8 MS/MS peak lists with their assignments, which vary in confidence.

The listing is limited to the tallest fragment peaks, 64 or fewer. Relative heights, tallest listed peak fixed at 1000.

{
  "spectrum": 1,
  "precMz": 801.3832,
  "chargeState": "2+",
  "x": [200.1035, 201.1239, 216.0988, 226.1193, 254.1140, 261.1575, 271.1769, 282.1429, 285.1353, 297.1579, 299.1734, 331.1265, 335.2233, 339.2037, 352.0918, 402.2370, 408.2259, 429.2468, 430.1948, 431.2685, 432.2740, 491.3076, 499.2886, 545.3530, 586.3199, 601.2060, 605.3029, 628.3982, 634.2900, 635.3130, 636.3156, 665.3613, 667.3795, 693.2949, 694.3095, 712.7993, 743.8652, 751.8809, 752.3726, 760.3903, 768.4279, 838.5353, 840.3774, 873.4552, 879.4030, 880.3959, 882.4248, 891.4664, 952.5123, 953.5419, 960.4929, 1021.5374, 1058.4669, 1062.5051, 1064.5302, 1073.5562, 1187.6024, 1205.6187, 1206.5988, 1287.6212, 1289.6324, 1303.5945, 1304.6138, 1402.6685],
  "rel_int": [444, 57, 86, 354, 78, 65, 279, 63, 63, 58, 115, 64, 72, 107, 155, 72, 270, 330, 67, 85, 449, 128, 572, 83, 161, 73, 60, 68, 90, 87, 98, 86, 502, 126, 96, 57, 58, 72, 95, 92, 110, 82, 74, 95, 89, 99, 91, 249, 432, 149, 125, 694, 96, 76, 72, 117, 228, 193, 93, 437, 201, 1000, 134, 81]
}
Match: AGAVPSS[Phospho]PSTPAPPSAK
Reliability: 0.95
Competing matches: AGAVPS[Phospho]SPSTPAPPSAK (0.05)
These differ only in where the modification sits.
PTMs: phosphorylation on S7
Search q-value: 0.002
Source protein: CLOCK-interacting pacemaker (CIPC, Q9C0C6)
Location: 205-221
Species: Homo sapiens
Fragment matches, taking the likeliest candidate:
200.10 b3
201.12 y2-NH3
271.18 a4
299.17 b4
352.09 internal-PSS[Phospho]
402.24 y4
499.29 y5
667.38 y7
768.43 y8
952.51 y10
1021.54 y11-H3PO4
1205.62 y13-H3PO4
1303.59 y13
1402.67 y14

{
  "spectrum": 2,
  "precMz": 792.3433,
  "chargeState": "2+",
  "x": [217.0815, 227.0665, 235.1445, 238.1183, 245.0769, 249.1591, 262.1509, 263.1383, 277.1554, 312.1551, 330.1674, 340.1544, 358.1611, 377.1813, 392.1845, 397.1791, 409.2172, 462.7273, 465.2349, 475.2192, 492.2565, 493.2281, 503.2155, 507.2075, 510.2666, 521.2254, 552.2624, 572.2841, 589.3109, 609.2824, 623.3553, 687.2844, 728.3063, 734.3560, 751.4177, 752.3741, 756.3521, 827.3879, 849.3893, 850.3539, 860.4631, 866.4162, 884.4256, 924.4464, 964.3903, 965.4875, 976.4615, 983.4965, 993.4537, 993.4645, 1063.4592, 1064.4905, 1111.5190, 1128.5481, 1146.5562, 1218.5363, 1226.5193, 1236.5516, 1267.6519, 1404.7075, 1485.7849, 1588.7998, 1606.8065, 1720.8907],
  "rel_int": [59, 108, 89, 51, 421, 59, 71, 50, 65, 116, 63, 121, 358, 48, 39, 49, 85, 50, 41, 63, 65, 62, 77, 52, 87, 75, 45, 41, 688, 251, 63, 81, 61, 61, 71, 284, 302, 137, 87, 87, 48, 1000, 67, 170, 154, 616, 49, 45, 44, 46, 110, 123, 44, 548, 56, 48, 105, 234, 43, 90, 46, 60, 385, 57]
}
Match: EDIYVNYPT[Phospho]FSR
Reliability: 0.98
Competing matches: none found
PTMs: phosphorylation on T9
Source protein: CD226 antigen (CD226, Q15762)
Location: 319-330
Species: Homo sapiens
Fragment matches:
217.08 a2
227.07 b2-H2O
235.14 internal-YV-CO
245.08 b2
249.16 internal-IY-CO
262.15 y2
263.14 internal-YV
277.16 internal-IY
330.17 a3
340.15 b3-H2O
358.16 b3
377.18 internal-YVN
392.18 internal-DIY
409.22 y3
492.26 y4-H3PO4
493.23 a4
503.22 b4-H2O
521.23 b4
589.31 y5-H3PO4
687.28 y5
752.37 y6-H3PO4
850.35 y6
866.42 y7-H3PO4
964.39 y7
965.49 y8-H3PO4
1063.46 y8
1128.55 y9-H3PO4
1226.52 y9

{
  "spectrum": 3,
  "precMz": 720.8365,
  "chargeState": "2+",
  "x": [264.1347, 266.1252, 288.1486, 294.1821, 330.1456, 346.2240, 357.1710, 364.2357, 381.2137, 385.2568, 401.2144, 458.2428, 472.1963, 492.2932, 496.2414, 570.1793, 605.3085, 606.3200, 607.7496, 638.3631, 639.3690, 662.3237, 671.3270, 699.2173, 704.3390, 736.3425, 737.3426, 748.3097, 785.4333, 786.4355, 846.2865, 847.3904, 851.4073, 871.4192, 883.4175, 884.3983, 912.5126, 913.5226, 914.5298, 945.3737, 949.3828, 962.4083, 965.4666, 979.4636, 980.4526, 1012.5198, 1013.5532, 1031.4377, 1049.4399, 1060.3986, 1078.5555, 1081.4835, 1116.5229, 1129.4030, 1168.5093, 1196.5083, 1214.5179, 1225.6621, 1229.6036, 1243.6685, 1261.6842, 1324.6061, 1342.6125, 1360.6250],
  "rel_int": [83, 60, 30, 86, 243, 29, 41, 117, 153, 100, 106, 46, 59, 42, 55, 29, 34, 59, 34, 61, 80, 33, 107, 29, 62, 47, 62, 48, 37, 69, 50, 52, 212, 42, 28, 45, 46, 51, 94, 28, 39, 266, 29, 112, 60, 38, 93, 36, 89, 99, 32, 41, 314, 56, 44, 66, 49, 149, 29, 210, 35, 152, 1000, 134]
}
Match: LLHQFSFS[Phospho]PER
Reliability: 0.75
Competing matches: LLHQFS[Phospho]FSPER (0.25)
These differ only in where the modification sits.
Source protein: Anaphase-promoting complex subunit 2 (ANAPC2, Q9UJX6)
Location: 527-537
Species: Homo sapiens
Fragment matches, taking the likeliest candidate:
346.22 b3-H2O
364.24 b3
401.21 y3
492.29 b4
607.75 y9²⁺
639.37 b5
704.34 y6-H3PO4
851.41 y7-H3PO4
949.38 y7
979.46 y8-H3PO4
1060.40 y8-NH3
1116.52 y9-H3PO4
1196.51 y9-H2O
1214.52 y9
1229.60 y10-H3PO4

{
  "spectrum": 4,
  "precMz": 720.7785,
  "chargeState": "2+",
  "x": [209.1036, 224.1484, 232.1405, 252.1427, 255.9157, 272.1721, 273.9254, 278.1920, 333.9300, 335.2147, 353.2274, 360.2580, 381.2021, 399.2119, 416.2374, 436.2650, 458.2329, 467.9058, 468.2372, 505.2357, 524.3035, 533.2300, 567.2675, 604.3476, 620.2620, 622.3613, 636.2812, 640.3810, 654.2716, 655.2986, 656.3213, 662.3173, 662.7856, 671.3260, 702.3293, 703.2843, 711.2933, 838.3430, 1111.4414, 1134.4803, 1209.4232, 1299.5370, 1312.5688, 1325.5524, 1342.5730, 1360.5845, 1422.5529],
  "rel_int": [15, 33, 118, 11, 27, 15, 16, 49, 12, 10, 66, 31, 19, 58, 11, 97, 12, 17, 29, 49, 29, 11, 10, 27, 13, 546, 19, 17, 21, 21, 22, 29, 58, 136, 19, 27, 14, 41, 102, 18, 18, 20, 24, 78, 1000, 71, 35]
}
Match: AHSRDS[Phospho]SDSADGR
Reliability: 0.60
Competing matches: AHSRDSS[Phospho]DSADGR (0.20); AHS[Phospho]RDSSDSADGR (0.10)
These differ only in where the modification sits.
Source protein: Cleavage and polyadenylation specificity factor subunit 7 (CPSF7, Q8N684)
Location: 189-201
Species: Homo sapiens
Fragment matches, taking the likeliest candidate:
209.10 b2
232.14 y2
505.24 y5
567.27 b5
620.26 y6
636.28 b6-H3PO4
838.34 b8-H3PO4
1111.44 b11-H3PO4
1134.48 y11-H3PO4
1209.42 b11

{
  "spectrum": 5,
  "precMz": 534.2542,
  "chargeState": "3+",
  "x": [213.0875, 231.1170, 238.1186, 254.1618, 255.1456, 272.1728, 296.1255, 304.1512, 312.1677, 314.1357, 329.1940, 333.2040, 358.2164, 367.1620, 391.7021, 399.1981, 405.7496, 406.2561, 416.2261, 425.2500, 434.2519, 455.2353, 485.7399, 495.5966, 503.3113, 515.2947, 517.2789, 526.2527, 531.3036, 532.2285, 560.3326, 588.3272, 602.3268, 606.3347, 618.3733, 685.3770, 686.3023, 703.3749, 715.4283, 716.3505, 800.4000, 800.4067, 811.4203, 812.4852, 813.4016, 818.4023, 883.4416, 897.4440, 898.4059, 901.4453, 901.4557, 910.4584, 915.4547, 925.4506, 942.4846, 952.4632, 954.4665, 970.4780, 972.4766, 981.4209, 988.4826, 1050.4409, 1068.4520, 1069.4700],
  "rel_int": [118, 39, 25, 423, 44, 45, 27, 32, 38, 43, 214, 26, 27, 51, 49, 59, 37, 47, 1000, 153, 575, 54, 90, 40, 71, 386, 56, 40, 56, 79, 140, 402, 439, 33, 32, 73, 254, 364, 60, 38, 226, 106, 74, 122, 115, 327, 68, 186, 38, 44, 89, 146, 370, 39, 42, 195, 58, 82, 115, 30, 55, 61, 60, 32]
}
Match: RPPT[Phospho]PGPDTSVSGPR
Reliability: 0.99
Competing matches: none found
PTMs: phosphorylation on T4
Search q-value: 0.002
Source protein: Proline-rich protein 36 (PRR36, Q9H6K5)
Location: 1079-1093
Species: Homo sapiens
Fragment matches:
213.09 internal-PD
254.16 b2
255.15 y2-NH3
272.17 y2
296.13 internal-PDT-H2O
312.17 y3-NH3
314.14 internal-PDT
329.19 y3
333.20 b3-H2O
367.16 internal-PGPD
399.20 y4-NH3
416.23 y4
434.25 b4-H3PO4
515.29 y5
531.30 b5-H3PO4
532.23 b4
588.33 b6-H3PO4
602.33 y6
685.38 b7-H3PO4
686.30 b6
703.37 y7
800.41 b8-H3PO4
818.40 y8
897.44 y9-H2O
901.46 b9-H3PO4
915.45 y9
954.47 y10-H2O
972.48 y10
981.42 b9-H2O
988.48 b10-H3PO4
1068.45 b10-H2O

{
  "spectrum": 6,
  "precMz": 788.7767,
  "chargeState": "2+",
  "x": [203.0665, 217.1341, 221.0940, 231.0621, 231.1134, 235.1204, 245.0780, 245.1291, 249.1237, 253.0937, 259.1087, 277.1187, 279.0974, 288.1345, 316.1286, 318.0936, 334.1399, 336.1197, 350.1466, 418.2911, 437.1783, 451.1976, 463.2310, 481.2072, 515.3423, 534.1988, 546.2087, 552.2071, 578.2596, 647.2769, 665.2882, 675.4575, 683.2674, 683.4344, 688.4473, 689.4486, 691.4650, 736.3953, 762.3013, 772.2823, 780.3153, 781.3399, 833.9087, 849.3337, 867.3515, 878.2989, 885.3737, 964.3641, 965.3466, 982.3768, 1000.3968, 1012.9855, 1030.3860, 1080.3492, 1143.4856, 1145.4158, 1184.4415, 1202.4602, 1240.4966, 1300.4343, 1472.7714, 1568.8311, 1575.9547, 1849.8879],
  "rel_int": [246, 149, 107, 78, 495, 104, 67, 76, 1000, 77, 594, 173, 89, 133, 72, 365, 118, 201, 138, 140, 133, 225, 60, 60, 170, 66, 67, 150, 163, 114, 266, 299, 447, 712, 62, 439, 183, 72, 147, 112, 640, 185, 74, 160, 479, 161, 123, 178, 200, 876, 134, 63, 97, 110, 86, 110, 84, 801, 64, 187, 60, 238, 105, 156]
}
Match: EFGYDSPHDLDS[Phospho]D
Reliability: 0.98
Competing matches: none found
PTMs: phosphorylation on S12
Source protein: Probable RNA polymerase II nuclear localization protein SLC7A6OS (SLC7A6OS, Q96CW6)
Location: 297-309
Species: Homo sapiens
Fragment matches:
203.07 y2-H3PO4
221.09 internal-GY
235.12 internal-PH
249.12 a2
253.09 internal-HD
259.11 b2-H2O
277.12 b2
279.10 internal-YD
316.13 b3-H2O
318.09 y3-H3PO4
334.14 b3
336.12 internal-GYD
350.15 internal-PHD
437.18 internal-DSPH
463.23 internal-PHDL
481.21 internal-HDLD
546.21 y5-H3PO4
578.26 internal-PHDLD
683.27 y6-H3PO4
780.32 y7-H3PO4
867.35 y8-H3PO4
878.30 y7
982.38 y9-H3PO4
1030.39 b9-H2O
1080.35 y9
1143.49 b10-H2O
1202.46 y11-H3PO4
1300.43 y11

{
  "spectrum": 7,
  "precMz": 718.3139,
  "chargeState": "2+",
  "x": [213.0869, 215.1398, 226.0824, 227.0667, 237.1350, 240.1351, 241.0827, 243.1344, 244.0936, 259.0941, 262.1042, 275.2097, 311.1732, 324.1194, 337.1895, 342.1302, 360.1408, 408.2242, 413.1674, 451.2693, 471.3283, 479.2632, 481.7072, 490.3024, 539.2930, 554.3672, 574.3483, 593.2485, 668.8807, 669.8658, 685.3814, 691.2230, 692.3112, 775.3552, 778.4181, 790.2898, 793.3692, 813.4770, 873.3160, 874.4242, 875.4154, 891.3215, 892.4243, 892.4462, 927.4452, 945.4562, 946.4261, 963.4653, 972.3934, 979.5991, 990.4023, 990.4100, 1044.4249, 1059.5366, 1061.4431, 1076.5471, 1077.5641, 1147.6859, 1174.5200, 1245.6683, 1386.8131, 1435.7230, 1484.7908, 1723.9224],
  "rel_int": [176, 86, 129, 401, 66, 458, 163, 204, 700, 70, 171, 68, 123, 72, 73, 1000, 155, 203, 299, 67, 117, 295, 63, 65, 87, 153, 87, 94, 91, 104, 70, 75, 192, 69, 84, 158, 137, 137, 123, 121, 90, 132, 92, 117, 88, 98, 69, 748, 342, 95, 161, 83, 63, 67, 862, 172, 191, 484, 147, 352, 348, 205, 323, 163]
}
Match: SGT[Phospho]NNHVTVAIEN
Reliability: 0.80
Competing matches: S[Phospho]GTNNHVTVAIEN (0.20)
These differ only in where the modification sits.
Source protein: Palmitoyltransferase ZDHHC20 (ZDHHC20, Q5W0Z9)
Location: 353-365
Species: Homo sapiens
Fragment matches, taking the likeliest candidate:
244.09 y2-H2O
262.10 y2
593.25 b6-H3PO4
691.22 b6
692.31 b7-H3PO4
790.29 b7
793.37 b8-H3PO4
873.32 b8-H2O
891.32 b8
892.42 b9-H3PO4
963.47 b10-H3PO4
972.39 b9-H2O
990.40 b9
1044.42 b10-NH3
1061.44 b10
1076.55 b11-H3PO4
1174.52 b11

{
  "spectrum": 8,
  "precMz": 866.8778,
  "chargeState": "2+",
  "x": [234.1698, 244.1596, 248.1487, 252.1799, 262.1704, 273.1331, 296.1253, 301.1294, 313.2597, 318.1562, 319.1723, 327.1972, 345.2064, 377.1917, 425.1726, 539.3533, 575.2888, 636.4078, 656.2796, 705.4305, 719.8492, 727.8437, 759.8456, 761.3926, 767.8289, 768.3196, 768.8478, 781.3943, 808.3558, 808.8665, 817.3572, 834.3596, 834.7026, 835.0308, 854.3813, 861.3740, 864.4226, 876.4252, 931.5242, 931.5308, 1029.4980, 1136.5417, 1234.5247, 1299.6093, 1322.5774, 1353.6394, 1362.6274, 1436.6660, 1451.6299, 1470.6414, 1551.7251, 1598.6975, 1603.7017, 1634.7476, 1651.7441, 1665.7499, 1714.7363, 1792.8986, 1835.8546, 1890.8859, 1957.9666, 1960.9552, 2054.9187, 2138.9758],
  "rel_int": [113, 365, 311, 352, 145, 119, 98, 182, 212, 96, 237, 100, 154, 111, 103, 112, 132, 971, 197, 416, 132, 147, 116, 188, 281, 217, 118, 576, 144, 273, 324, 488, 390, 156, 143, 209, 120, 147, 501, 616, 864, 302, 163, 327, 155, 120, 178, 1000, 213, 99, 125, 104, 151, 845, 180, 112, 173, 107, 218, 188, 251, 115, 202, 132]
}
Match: TPHYGSQT[Phospho]PLHDGSR
Reliability: 0.85
Competing matches: none found
PTMs: phosphorylation on T8
Source protein: Transcription elongation factor SPT5 (SUPT5H, O00267)
Location: 799-813
Species: Homo sapiens
Fragment matches:
318.16 b3-H2O
319.17 y3
767.83 y13²⁺
781.39 y7
854.38 b8-H3PO4
864.42 y8-H3PO4
1136.54 y11-H3PO4
1234.52 y11
1299.61 y12-H3PO4
1436.67 y13-H3PO4

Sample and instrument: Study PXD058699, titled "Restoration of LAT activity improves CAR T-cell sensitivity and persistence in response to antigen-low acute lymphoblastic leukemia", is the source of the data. The sample was prepared from Homo sapiens. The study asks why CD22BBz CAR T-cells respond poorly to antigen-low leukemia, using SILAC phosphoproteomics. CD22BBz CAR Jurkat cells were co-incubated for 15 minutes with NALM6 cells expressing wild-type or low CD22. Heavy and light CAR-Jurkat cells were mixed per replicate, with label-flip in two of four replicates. The proteins were cleaved with trypsin. The peptides were measured on Q Exactive HF-X. Processing: isotope clusters collapsed and converted to charge 1; other peaks left as measured.